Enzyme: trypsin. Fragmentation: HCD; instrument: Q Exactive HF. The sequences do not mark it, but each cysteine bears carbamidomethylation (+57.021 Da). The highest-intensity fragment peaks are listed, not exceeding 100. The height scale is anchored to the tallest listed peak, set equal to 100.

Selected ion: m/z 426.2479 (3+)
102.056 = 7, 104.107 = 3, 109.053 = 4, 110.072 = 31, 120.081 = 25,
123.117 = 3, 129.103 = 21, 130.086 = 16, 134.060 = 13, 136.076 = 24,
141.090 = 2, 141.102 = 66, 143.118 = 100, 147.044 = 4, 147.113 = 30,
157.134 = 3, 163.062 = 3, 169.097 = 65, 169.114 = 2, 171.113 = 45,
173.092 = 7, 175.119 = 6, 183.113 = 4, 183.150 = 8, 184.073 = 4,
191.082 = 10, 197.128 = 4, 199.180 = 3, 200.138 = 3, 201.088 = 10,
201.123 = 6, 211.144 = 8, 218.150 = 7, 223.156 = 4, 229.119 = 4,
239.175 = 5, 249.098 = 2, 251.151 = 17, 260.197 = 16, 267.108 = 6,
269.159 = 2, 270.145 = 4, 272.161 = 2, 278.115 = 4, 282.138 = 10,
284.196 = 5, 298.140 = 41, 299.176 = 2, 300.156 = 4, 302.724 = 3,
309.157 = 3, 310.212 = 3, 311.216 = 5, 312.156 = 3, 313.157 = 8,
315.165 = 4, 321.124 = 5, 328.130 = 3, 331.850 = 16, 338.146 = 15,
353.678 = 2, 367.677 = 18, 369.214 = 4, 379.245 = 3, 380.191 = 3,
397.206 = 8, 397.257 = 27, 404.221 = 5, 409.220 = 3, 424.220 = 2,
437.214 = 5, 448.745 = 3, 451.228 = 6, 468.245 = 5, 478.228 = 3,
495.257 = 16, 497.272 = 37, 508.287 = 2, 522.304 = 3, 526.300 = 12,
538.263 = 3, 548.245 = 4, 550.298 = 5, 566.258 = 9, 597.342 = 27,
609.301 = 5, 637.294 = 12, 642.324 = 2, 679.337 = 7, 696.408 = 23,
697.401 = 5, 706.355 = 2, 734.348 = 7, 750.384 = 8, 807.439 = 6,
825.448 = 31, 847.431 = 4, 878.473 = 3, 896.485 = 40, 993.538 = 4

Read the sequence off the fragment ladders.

Precursor m/z 426.2479 at 3+ works out to 1275.722 Da neutral mass.

The y series is read from the C-terminus and starts from water plus a proton (19.018):
y1 147.113: +128.095 = K
y2 260.197: +113.084 = L/I
y3 397.257: +137.060 = H
y4 526.300: +129.043 = E
y5 597.342: +71.042 = A
y6 696.408: +99.066 = V
y7 825.448: +129.040 = E
y8 896.485: +71.037 = A
y9 993.538: +97.053 = P
The gap from the last y ion to the whole peptide (MH+) is 283.19, which corresponds to a stretch that the mass alone does not identify

b-ion ladder, read starting at the N-terminus, from a single proton (1.007):
b2 171.113: +170.106 = possibly A + V, or G + L/I
b3 284.196: +113.083 = L/I

Putting the steps together: [170.106 Da]LPAEVAEHLK. This is not a full sequence. Leu and Ile weigh the same, so both are written L.

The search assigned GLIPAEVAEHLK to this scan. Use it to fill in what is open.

Gap 170.106 -> GL (170.106)
The peptide's calculated mass is 1275.719 Da.

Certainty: very high
Ion assignments: [(143.118, "a2"), (141.102, "int. PA-CO"), (169.097, "int. PA"), (171.113, "b2"), (298.140, "int. PAE"), (896.485, "y8"), (497.272, "y9^2+"), (110.072, "imm H"), (825.448, "y7"), (147.113, "y1"), (397.257, "y3"), (597.342, "y5"), (696.408, "y6"), (129.103, "y1-H2O"), (251.151, "int. HL"), (331.850, "y9^3+"), (130.086, "y1-NH3"), (260.197, "y2"), (338.146, "int. AEH"), (526.300, "y4"), (201.088, "int. AE"), (211.144, "int. IP"), (397.206, "int. PAEV"), (183.150, "int. IP-CO"), (102.056, "imm E"), (173.092, "int. AE-CO"), (451.228, "int. AEHL"), (201.123, "int. EV-CO"), (807.439, "y7-H2O"), (267.108, "int. EH"), (284.196, "b3"), (468.245, "int. PAEVA"), (404.221, "y7-H2O^2+"), (437.214, "int. VAEH"), (223.156, "int. HL-CO"), (993.538, "y9"), (300.156, "int. AEV"), (229.119, "int. EV"), (380.191, "int. EHL"), (448.745, "y8^2+"), (878.473, "y8-H2O"), (379.245, "y3-H2O"), (249.098, "int. EH-H2O"), (508.287, "y4-H2O"), (299.176, "y5^2+")]